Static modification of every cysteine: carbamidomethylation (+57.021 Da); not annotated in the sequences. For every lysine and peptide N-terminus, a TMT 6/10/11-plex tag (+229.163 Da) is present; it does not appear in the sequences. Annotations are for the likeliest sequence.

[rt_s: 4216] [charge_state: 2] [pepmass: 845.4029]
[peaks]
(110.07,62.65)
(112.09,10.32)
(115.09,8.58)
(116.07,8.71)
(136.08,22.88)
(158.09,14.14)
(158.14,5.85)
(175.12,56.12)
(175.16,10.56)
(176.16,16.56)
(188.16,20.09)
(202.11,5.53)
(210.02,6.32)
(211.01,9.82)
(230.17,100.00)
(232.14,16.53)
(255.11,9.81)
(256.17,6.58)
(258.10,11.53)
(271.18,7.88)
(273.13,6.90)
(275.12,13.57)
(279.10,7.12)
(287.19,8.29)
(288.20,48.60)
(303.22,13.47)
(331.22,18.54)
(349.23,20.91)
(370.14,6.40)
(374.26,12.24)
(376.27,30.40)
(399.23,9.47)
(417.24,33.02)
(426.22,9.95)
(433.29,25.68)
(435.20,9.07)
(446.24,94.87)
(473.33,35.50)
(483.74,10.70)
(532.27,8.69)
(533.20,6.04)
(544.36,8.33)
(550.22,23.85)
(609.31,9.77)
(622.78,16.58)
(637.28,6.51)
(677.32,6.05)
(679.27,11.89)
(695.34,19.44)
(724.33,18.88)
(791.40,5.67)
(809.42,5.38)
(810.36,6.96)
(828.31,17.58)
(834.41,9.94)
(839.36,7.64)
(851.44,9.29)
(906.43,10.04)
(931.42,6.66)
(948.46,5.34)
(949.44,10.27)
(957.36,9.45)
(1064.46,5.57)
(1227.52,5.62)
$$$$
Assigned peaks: immonium R-NH3 112.09, immonium Y 136.08, y(1)-NH3 158.09, y(1) 175.12, cleaved tag 230.17, y(2)-NH3 271.18, int(N[Deamidated]Y) 279.10, y(2) 288.20, a(1) 303.22, b(1) 331.22, y(3)-H2O 399.23, y(3) 417.24, y(6)++ 426.22, int(DRY) 435.20, b(2) 446.24, y(7)++ 483.74, y(4) 532.27, int(YN[Deamidated]DR) 550.22, b(3) 609.31, y(9)++ 622.78, b(8)++ 637.28, y(5)-H2O 677.32, y(5) 695.34, b(4) 724.33, y(6)-NH3 834.41, b(5) 839.36, y(6) 851.44, y(7)-H2O 948.46, y(7)-NH3 949.44, y(8)-NH3 1064.46, y(9)-NH3 1227.52
Leading candidate: TN[Deamidated]YN[Deamidated]DRYDEIR [confident]
Modified residues: deamidation on N2 and deamidation on N4
Formula: C69[13C]4H109N18[15N]O27
Monoisotopic mass: 1688.7845 Da
Precursor mass error: +4.0 ppm
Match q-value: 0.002
Precursor neutral mass: 1688.791 Da

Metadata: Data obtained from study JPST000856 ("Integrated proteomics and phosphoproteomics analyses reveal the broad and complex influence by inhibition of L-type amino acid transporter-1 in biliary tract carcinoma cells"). Taxon: Homo sapiens. Experimental condition: strain: KKU-213; material: biliary tract cancer cells; extract: whole proteome. Protein digestion was performed with trypsin. For these measurements the instrument was Q Exactive.